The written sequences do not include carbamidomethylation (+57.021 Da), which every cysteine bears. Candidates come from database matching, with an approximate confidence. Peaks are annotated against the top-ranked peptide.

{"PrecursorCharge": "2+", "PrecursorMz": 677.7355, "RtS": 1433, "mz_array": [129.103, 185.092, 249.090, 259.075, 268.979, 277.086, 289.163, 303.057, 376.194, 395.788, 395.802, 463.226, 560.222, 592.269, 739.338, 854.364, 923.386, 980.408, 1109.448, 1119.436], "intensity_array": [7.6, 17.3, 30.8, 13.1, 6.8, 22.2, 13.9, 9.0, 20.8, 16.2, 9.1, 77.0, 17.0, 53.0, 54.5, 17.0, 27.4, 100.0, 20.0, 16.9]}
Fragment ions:
289.163,y_3 +GGR
376.194,y_4 +S
463.226,y_5 +S
592.269,y_6 +E
739.338,y_7 +F
854.364,y_8 +D
277.086,b_2 +M[Oxidation]E
923.386,y_9-98
980.408,y_10-98
1109.448,y_11-98
259.075,b_2-18
249.090,a_2
Peptide: M[Oxidation]EGS[Phospho]DFESSGGR, 99%
Modified residues: oxidation on M1 and phosphorylation on S4
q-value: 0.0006
Source protein: Inhibitor of growth protein 5 (ING5, Q8WYH8)
Residues: 115-126
Taxon: Homo sapiens
Stretches of unproven order: M1-E2, G3-S4, G10-R12

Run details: The biological material was derived from Homo sapiens. Proteins were subjected to digestion with trypsin. Mass spectrometer Q Exactive HF, fragmentation HCD.